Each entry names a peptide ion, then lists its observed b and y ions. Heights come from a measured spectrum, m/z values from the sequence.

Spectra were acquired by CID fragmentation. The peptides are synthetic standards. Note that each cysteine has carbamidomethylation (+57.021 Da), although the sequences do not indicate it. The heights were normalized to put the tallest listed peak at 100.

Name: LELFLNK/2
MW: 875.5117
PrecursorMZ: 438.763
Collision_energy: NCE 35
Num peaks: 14
147.113 1 y1
243.134 50 b2
261.156 4 y2
261.158 4 y4^2+
317.700 1 y5^2+
356.218 8 b3
374.240 6 y3
382.221 2 y6^2+
503.286 3 b4
521.308 21 y4
616.370 3 b5
634.392 100 y5
730.413 1 b6
763.435 9 y6

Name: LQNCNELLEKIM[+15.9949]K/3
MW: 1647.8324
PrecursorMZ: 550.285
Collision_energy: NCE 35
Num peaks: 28
204.120 1 y3^2+
242.150 7 b2
268.167 1 y4^2+
294.148 1 y2
356.193 1 b3
389.231 2 y6^2+
407.232 1 y3
445.773 4 y7^2+
510.294 1 y8^2+
516.224 1 b4
535.327 2 y4
567.315 2 y9^2+
621.811 1 b10^2+
630.266 1 b5
647.331 6 y10^2+
664.370 3 y5
678.353 1 b11^2+
704.352 100 y11^2+
751.871 1 b12^2+
759.309 10 b6
768.381 7 y12^2+
777.454 3 y6
872.393 2 b7
890.538 1 y7
985.477 1 b8
1019.581 1 y8
1114.520 1 b9
1133.623 1 y9

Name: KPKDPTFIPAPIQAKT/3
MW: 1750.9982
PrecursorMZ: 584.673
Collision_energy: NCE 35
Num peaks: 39
224.132 1 y4^2+
226.155 2 b2
235.142 1 b4^2+
248.160 3 y2
319.198 1 y3
329.200 4 y6^2+
334.192 1 b6^2+
354.250 1 b3
364.719 1 y7^2+
407.727 6 b7^2+
413.245 94 y8^2+
447.256 2 y4
464.269 100 b8^2+
469.787 9 y9^2+
512.795 5 b9^2+
543.321 1 y10^2+
548.313 19 b10^2+
560.340 1 y5
566.330 3 b5
596.840 1 b11^2+
642.372 1 y12^2+
653.382 3 b12^2+
657.393 24 y6
667.377 3 b6
699.885 2 y13^2+
717.411 7 b13^2+
728.430 6 y7
752.930 24 b14^2+
812.459 6 y15^2+
814.446 9 b7
816.977 6 b15^2+
825.483 98 y8
927.530 37 b8
938.567 1 y9
1024.583 1 b9
1085.635 1 y10
1095.620 1 b10
1283.736 1 y12
1305.757 1 b12

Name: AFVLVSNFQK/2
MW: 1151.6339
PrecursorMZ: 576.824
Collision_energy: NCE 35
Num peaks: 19
219.113 22 b2
275.171 4 y2
312.161 1 y5^2+
318.181 44 b3
418.237 2 y7^2+
422.240 11 y3
431.265 40 b4
467.771 23 y8^2+
530.334 71 b5
536.283 32 y4
541.306 2 y9^2+
617.366 20 b6
623.315 100 y5
722.383 73 y6
731.409 6 b7
835.467 68 y7
878.477 8 b8
934.536 33 y8
1006.536 34 b9

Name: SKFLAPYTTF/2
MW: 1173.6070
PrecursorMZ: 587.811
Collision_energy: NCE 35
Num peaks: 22
166.086 1 y1
216.134 3 b2
267.134 5 y2
322.692 1 b6^2+
363.203 2 b3
368.182 2 y3
404.224 1 b7^2+
454.747 1 b8^2+
476.287 39 b4
505.271 6 b9^2+
531.245 3 y4
544.295 1 y9^2+
547.324 99 b5
628.298 100 y5
644.377 3 b6
699.335 42 y6
807.440 4 b7
812.419 2 y7
908.488 8 b8
959.487 8 y8
1009.535 9 b9
1087.582 1 y9

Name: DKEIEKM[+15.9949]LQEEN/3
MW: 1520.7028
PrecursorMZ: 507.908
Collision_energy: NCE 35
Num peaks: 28
187.090 3 b3^2+
243.632 1 b4^2+
244.129 4 b2
262.103 2 y2
308.153 1 b5^2+
372.200 2 b6^2+
373.172 5 b3
391.146 6 y3
445.718 4 b7^2+
454.213 4 y7^2+
486.256 11 b4
502.260 1 b8^2+
519.205 4 y4
566.289 23 b9^2+
575.276 2 y9^2+
615.298 6 b5
630.811 32 b10^2+
632.289 9 y5
695.332 100 b11^2+
703.845 1 y11^2+
743.393 1 b6
779.324 1 y6
890.429 1 b7
907.419 1 y7
1003.513 1 b8
1036.462 1 y8
1131.571 1 b9
1149.546 1 y9

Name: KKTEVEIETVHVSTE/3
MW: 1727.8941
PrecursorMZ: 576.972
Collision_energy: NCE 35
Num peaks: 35
244.147 1 b4^2+
249.108 13 y2
257.197 1 b2
293.682 2 b5^2+
336.140 4 y3
336.172 4 y6^2+
358.203 7 b6^2+
358.245 7 b3
386.695 5 y7^2+
414.745 21 b7^2+
435.209 4 y4
451.217 4 y8^2+
479.266 16 b8^2+
487.287 5 b4
507.759 10 y9^2+
529.790 19 b9^2+
572.267 1 y5
572.280 1 y10^2+
586.356 6 b5
647.854 19 b11^2+
671.336 14 y6
686.336 5 y12^2+
697.388 35 b12^2+
715.398 17 b6
740.904 74 b13^2+
772.384 25 y7
791.428 100 b14^2+
828.483 8 b7
901.426 20 y8
957.525 3 b8
1014.510 5 y9
1058.573 1 b9
1143.553 1 y10
1157.641 1 b10
1294.700 1 b11

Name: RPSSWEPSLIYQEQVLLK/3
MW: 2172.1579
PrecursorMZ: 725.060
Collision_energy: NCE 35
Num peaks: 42
254.161 1 b2
260.197 8 y2
341.193 1 b3
365.229 1 y6^2+
372.177 1 b6^2+
373.281 9 y3
420.704 2 b7^2+
428.225 1 b4
429.258 3 y7^2+
464.220 1 b8^2+
472.349 9 y4
510.790 20 y8^2+
520.762 21 b9^2+
567.332 7 y9^2+
577.304 51 b10^2+
600.408 10 y5
614.305 3 b5
623.874 3 y10^2+
658.835 33 b11^2+
667.390 2 y11^2+
715.916 26 y12^2+
729.451 5 y6
743.347 11 b6
780.438 1 y13^2+
787.386 18 b13^2+
840.400 3 b7
851.415 21 b14^2+
857.509 20 y7
900.949 37 b15^2+
927.432 4 b8
957.491 86 b16^2+
960.509 1 y16^2+
1014.033 100 b17^2+
1020.572 38 y8
1040.516 16 b9
1133.656 9 y9
1153.600 15 b10
1246.741 1 y10
1316.663 1 b11
1333.773 1 y11
1430.825 1 y12
1573.765 1 b13

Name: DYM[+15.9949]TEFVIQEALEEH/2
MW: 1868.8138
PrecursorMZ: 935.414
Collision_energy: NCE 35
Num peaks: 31
279.098 1 b2
285.119 4 y2
414.162 33 y3
426.133 6 b3
428.196 1 y7^2+
527.181 35 b4
527.246 35 y4
534.272 1 y9^2+
598.283 27 y5
656.223 20 b5
672.328 1 y11^2+
722.851 1 y12^2+
727.326 35 y6
796.369 17 y13^2+
803.292 26 b6
855.384 61 y7
877.901 5 y14^2+
902.360 66 b7
968.468 96 y8
1015.444 48 b8
1067.537 58 y9
1143.503 14 b9
1214.605 100 y10
1272.545 23 b10
1343.582 51 b11
1343.648 51 y11
1444.695 16 y12
1456.667 47 b12
1585.709 8 b13
1591.731 1 y13
1714.752 5 b14